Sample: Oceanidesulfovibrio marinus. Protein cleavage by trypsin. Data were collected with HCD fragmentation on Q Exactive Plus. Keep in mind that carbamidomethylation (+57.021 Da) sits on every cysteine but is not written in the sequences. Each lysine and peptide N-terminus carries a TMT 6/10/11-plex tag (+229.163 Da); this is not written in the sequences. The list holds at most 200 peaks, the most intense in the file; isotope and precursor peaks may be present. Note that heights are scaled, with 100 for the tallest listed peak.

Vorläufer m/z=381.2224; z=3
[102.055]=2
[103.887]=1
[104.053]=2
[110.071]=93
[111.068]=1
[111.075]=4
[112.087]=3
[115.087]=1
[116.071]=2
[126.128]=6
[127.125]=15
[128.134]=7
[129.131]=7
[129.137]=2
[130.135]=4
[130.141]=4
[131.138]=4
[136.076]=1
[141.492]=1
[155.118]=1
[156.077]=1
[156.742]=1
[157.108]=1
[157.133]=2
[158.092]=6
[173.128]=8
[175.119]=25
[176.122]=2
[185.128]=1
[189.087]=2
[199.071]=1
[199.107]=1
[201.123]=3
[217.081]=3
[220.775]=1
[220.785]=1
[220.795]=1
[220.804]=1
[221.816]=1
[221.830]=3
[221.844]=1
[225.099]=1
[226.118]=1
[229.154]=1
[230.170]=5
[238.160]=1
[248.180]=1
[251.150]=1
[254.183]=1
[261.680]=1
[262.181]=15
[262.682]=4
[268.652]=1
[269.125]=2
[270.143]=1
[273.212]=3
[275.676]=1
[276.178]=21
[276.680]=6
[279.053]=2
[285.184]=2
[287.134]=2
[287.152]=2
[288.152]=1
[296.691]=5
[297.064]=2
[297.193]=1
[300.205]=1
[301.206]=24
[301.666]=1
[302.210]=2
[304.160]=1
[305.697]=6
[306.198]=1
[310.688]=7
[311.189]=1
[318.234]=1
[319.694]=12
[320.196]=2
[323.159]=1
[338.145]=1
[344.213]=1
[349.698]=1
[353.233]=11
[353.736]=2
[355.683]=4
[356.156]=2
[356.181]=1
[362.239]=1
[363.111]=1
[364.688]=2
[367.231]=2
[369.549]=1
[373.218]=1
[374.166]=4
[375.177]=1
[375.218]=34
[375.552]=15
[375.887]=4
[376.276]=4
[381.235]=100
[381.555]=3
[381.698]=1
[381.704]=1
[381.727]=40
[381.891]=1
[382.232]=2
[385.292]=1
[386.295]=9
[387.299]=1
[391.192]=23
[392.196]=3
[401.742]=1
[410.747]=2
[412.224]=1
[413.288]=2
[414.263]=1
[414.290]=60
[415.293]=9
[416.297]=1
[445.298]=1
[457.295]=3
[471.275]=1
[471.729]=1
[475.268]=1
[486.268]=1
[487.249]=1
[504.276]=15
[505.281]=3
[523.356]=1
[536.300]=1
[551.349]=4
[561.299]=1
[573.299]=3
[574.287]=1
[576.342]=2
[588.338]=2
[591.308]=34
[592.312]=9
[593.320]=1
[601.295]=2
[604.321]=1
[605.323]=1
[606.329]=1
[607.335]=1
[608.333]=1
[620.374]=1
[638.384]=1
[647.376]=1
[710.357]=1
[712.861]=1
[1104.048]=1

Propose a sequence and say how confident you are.
* ALHSLSER	0.99

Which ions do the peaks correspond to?
E immonium	102.055
H immonium	110.071
H immonium 13C	111.075
R-NH3 immonium	112.087
reporter	126.128
reporter	127.125
reporter	128.134
reporter	129.131
reporter	129.137
reporter	130.135
reporter	130.141
reporter	131.138
y1-H2O	157.108
y1-NH3	158.092
internal-SL-CO	173.128
y1	175.119
y1 13C	176.122
internal-SE-CO	189.087
internal-SE-H2O	199.071
internal-SL	201.123
internal-SE	217.081
internal-HS	225.099
intact tag	230.170
internal-LH	251.150
internal-SLS-H2O	270.143
a1	273.212
b3 2+	276.178
b3 2+ 13C	276.680
y2-NH3	287.134
y5-H2O 2+	287.152
internal-SLS	288.152
b1	301.206
b1 13C	302.210
y2	304.160
b4-H2O 2+	310.688
b4-H2O 2+ 13C	311.189
b4 2+	319.694
b4 2+ 13C	320.196
y6-H2O 2+	355.683
y6-H2O 2+ 13C	356.181
y6 2+	364.688
b5-H2O 2+	367.231
y3-NH3	374.166
precursor-H2O 3+	375.218
precursor-H2O 3+ 13C	375.552
precursor-H2O 3+ 13C2	375.887
a2	386.295
a2 13C	387.299
y3	391.192
y3 13C	392.196
b6-H2O 2+	410.747
y7-H2O 2+	412.224
b2	414.290
b2 13C	415.293
b2 13C2	416.297
b7-H2O 2+	475.268
y4-H2O	486.268
y4-NH3	487.249
y4	504.276
y4 13C	505.281
a3	523.356
b3	551.349
y5-H2O	573.299
y5-NH3	574.287
y5	591.308
y5 13C	592.312
y5 13C2	593.320
b4-H2O	620.374
b4	638.384
y6-H2O	710.357

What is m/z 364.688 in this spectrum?
mz=364.688; ion=y6 2+; description=the last 6 residues (HSLSER), charge 2+

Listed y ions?
y1, y2, y3, y4, y5 and y6.